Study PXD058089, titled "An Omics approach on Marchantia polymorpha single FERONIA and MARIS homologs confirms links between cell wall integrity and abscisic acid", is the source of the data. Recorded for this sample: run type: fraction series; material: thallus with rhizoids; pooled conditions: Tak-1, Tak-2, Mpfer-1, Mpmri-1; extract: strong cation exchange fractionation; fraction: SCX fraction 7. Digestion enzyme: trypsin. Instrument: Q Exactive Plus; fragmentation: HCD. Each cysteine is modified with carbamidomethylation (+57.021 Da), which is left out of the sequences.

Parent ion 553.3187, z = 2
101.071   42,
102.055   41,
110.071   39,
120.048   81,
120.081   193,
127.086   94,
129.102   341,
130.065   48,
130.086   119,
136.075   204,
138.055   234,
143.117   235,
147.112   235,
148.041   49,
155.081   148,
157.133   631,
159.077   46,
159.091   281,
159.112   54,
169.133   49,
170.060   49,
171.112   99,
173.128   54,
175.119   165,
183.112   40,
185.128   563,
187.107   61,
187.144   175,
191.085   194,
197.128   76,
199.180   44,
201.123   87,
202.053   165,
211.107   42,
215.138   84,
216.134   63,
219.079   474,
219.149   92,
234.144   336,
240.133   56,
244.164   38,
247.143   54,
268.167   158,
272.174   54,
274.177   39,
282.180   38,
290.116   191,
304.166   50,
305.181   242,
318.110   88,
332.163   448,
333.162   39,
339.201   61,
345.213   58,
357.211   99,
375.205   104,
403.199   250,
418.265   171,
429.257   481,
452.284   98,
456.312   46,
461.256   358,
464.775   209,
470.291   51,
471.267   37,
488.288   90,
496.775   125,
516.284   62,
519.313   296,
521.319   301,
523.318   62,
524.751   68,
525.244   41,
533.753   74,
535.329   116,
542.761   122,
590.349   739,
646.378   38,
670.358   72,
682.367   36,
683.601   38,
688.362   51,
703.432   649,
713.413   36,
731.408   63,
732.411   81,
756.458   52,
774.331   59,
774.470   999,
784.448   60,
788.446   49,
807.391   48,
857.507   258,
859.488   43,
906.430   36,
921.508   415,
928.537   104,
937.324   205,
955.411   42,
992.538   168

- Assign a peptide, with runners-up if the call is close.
  LAM[+15.9949]ALATLASK
Assignment confidence: secure, 99%

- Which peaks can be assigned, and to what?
  y8 (774.470) | y6 (590.349) | y7 (703.432) | a2 (157.133) | b2 (185.128) | y9-CH4SO^2+ (429.257) | internal AM[+15.9949] (219.079) | b3 (332.163) | y9 (921.508) | y9^2+ (461.256) | y1-H2O (129.102) | y2 (234.144) | precursor-CH4SO^2+ (521.319) | y5 (519.313) | y9-CH4SO (857.507) | b4 (403.199) | y3 (305.181) | y1 (147.112) | y10-CH4SO^2+ (464.775) | internal AM[+15.9949]-CO (191.085) | internal AM[+15.9949]A (290.116) | internal TL-CO (187.144) | y4 (418.265) | y10 (992.538) | b3-CH4SO (268.167) | y10^2+ (496.775) | y1-NH3 (130.086) | a4 (375.205) | internal ALAT (357.211) | b5-CH4SO (452.284) | a5 (488.288) | internal TL (215.138) | internal TL-H2O (197.128) | b7-H2O (670.358) | y2-H2O (216.134) | b6-CH4SO (523.318) | b5 (516.284) | b4-CH4SO (339.201) | y8-H2O (756.458) | b7 (688.362) | a3 (304.166) | internal AS (159.077)

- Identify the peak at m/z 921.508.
  The ion y9 accounts for m/z 921.508: the last 9 residues (MALATLASK), charge 1+.